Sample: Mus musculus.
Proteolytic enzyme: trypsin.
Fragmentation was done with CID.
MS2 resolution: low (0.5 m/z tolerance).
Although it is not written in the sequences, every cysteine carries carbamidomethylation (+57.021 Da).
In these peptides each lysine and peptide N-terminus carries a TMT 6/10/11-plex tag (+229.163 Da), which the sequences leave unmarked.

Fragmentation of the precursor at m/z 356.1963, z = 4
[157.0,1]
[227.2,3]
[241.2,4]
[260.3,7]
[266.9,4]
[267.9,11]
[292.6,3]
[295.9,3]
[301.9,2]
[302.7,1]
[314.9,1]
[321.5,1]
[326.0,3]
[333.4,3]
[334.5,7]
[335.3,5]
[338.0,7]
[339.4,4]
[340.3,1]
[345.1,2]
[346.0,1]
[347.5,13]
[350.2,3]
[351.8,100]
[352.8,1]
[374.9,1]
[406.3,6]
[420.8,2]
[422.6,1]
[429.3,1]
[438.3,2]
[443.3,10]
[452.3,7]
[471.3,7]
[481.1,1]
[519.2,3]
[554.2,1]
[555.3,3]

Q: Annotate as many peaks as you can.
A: y2 +CR = 335.3, y3 +A = 406.3, y4 +L = 519.2, y8++ = 471.3, b7++ = 452.3, b7-H2O++ = 443.3, precursor-H2O++++ = 351.8

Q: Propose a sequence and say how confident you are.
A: GGHTALHLACR (0.95)

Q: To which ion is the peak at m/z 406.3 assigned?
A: For m/z 406.3, the assignment is y3: the last 3 residues (ACR), charge 1+.

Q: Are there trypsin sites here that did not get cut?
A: Zero missed sites.

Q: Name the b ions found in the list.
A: b7.

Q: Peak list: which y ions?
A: y2, y3, y4 and y8.